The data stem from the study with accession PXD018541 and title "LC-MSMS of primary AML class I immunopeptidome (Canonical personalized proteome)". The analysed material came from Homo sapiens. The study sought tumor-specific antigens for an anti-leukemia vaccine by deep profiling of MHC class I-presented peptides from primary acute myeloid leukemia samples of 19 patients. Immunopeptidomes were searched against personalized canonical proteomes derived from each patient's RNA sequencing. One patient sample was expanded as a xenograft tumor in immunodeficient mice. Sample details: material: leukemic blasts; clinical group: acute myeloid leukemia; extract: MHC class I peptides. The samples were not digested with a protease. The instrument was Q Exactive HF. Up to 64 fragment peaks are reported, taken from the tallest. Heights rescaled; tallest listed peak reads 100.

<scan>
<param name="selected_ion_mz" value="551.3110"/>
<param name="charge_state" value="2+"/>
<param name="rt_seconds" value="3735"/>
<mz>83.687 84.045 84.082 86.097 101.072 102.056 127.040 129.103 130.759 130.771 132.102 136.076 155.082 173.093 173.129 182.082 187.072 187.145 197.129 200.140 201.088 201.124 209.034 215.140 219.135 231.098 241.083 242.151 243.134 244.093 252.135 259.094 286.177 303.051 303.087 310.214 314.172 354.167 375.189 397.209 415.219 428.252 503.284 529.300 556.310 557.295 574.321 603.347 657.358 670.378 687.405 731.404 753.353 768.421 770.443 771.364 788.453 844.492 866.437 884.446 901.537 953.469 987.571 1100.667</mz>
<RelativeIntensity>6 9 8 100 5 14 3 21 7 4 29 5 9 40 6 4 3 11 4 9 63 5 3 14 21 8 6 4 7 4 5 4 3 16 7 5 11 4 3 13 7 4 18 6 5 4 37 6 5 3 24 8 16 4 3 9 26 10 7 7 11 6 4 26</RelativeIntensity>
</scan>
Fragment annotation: 132.102 (y1) | 375.189 (y3) | 503.284 (y4) | 574.321 (y5) | 687.405 (y6) | 788.453 (y7) | 901.537 (y8) | 201.088 (b2) | 314.172 (b3) | 415.219 (b4) | 242.151 (y2-H2O) | 243.134 (y2-NH3) | 556.310 (y5-H2O) | 557.295 (y5-NH3) | 670.378 (y6-NH3) | 770.443 (y7-H2O) | 397.209 (b4-H2O) | 173.093 (a2) | 286.177 (a3) | 187.145 (internal LT-CO) | 197.129 (internal LT-H2O) | 200.140 (internal AK) | 215.140 (internal LT) | 244.093 (internal DQ) | 428.252 (internal IAKD) | 84.045 (imm. E-H2O) | 84.082 (imm. K-NH3) | 86.097 (imm. L/I) | 101.072 (imm. Q) | 102.056 (imm. E)
Matches:
#1 AELTIAKDQL | 0.99
Formula: C48H84N12O17
Bond coverage: 7 of 9
Source protein: Centriolin (CNTRL, Q7Z7A1)
Location: 992-1001
Species: Homo sapiens
Precursor neutral mass: 1100.607 Da
Order not fixed by the main ion series: A1-E2, D8-Q9